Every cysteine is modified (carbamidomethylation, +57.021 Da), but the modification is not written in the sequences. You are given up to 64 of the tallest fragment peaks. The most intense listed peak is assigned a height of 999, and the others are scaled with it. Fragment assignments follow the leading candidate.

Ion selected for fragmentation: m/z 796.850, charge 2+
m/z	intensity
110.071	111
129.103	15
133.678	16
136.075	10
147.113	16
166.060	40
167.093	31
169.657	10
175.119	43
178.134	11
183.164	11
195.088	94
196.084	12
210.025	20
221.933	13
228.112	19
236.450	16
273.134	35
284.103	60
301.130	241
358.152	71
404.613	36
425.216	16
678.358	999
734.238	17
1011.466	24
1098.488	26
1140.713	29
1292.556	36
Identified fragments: y_1 +R at 175.12, y_3 +SY at 425.22, y_6 +PGV at 678.36, y_9 +MSD at 1011.47, y_10 +S at 1098.49, b_2 +YH at 301.13, b_3 +G at 358.15, a_2 at 273.13, HG-28 internal at 167.09, HG internal at 195.09, imm(H) at 110.07, imm(Y) at 136.08
Best match: YHGHSMSDPGVSYR, very high, 99%
From protein: Pyruvate dehydrogenase E1 component subunit alpha, somatic form, mitochondrial (Pdha1, P35486)
Protein positions: 289-302
Residues the ladder does not order: Y1-H2, M6-D8, P9-V11, S12-Y13

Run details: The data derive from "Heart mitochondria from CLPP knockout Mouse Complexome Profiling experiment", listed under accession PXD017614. Biological source: Mus musculus. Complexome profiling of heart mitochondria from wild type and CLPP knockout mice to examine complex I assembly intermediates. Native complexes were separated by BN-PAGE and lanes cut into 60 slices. Sample conditions: material: heart mitochondria; extract: digitonin, BN-PAGE gel slices. Cleaved with trypsin. Acquired on Q Exactive. Fragment peaks have been charge-reduced to 1+ wherever their charge could be determined.